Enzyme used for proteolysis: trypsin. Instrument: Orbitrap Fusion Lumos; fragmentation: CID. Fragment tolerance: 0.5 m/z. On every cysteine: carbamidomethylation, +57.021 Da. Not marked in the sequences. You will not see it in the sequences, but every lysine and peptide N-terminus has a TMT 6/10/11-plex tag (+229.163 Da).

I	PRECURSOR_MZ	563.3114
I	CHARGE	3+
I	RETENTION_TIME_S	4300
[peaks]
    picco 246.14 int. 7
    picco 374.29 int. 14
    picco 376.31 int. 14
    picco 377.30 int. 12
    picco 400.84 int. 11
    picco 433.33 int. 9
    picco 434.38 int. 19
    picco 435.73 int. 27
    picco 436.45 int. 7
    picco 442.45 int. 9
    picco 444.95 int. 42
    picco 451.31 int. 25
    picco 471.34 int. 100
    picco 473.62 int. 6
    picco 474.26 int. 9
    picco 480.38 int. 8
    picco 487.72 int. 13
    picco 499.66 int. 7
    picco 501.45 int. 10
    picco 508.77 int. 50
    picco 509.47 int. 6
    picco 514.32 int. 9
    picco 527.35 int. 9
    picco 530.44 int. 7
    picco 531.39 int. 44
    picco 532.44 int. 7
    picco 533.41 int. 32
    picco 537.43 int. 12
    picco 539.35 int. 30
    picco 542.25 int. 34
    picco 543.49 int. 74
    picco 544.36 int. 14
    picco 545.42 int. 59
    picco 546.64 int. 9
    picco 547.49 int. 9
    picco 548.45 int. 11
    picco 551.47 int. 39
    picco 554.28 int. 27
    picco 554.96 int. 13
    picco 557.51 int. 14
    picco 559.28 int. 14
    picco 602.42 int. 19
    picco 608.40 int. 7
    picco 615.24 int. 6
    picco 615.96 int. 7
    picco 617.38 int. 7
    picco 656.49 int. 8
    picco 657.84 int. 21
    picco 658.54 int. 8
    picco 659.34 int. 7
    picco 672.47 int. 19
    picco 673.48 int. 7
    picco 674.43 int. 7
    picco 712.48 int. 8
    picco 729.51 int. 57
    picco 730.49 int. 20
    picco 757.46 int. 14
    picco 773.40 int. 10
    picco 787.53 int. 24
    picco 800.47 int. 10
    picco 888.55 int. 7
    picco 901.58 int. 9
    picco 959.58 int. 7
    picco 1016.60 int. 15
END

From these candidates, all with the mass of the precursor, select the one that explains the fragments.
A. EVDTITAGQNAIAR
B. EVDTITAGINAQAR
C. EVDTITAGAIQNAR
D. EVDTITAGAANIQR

It is B, EVDTITAGINAQAR. b and y ions with a match: 14 for A, 16 for B, 13 for C and 13 for D.

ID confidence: confident, 99%
Peak assignments:
m/z 246.14: y2
m/z 374.29: y3
m/z 400.84: y8^2
m/z 442.45: y9-H2O^2
m/z 444.95: b6^2
m/z 451.31: y9^2
m/z 471.34: b7-H2O^2
m/z 480.38: b7^2
m/z 508.77: b8^2
m/z 545.42: a3
m/z 557.51: parent-H2O^3
m/z 559.28: y5
m/z 615.96: y12^2
m/z 656.49: b4-H2O or y13-H2O^2
m/z 657.84: b11^2
m/z 672.47: y6
m/z 673.48: y6 M+1
m/z 674.43: b4
m/z 712.48: y7-NH3
m/z 729.51: y7
m/z 730.49: y7 M+1
m/z 757.46: b13^2
m/z 787.53: b5
m/z 800.47: y8
m/z 888.55: b6
m/z 901.58: y9
m/z 959.58: b7
m/z 1016.60: b8